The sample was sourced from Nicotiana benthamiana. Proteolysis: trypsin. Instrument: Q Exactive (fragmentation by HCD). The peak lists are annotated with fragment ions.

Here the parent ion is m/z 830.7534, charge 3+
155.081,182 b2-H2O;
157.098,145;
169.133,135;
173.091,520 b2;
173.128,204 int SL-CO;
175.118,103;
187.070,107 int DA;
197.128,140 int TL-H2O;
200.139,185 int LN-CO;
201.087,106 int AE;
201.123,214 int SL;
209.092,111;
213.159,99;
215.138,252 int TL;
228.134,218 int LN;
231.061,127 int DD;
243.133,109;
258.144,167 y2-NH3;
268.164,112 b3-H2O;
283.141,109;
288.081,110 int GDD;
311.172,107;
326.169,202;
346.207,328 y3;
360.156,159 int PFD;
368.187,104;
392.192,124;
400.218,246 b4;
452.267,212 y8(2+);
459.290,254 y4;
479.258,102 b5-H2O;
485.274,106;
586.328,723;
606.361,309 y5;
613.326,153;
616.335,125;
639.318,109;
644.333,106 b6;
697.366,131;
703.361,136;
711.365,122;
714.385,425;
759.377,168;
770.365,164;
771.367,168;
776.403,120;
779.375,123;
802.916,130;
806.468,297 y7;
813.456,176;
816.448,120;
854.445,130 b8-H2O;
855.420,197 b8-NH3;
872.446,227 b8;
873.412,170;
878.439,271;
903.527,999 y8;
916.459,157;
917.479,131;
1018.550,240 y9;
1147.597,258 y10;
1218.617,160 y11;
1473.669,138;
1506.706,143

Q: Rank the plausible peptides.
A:
#1 ATLNPFDLLGDDAEDPSLFIAQK (almost certain)